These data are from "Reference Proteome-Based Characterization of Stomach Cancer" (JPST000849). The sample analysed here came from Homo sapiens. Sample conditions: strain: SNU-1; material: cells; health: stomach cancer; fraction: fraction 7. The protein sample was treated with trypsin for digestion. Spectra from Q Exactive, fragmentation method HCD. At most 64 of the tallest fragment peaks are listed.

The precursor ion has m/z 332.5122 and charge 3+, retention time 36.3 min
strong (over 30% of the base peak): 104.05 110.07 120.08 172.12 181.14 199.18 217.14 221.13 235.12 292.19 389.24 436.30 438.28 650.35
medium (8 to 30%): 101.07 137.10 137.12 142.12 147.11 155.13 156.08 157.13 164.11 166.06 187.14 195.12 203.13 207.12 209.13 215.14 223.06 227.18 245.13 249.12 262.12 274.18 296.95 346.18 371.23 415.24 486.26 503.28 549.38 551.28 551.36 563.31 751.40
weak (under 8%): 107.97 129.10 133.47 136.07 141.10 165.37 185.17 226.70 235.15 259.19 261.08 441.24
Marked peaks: {"y1": 155.13, "y2": 292.19, "y3": 389.24, "y3++": 195.12, "y4": 503.28, "y5": 650.35, "y6": 751.40, "b2": 245.13, "b3": 346.18, "y1-H2O": 137.12, "y2-H2O": 274.18, "y3-H2O": 371.23, "y4-NH3": 486.26, "a2": 217.14, "LT-CO internal": 187.14, "PH-CO internal": 207.12, "LT internal": 215.14, "TF-CO internal": 221.13, "PH internal": 235.12, "TF internal": 249.12, "FN internal": 262.12, "imm. M": 104.05, "imm. H": 110.07, "imm. F": 120.08}
Peptide call: MLTFNPHK(+8) - almost certain, 99%
Mods: a heavy SILAC label on K8; Theoretical neutral mass: 994.5150 Da; Error: -0.2 ppm; Share of listed intensity explained: 57%; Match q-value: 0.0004; Neutral mass: 994.515 Da; Order not fixed by the main ion series: M1-L2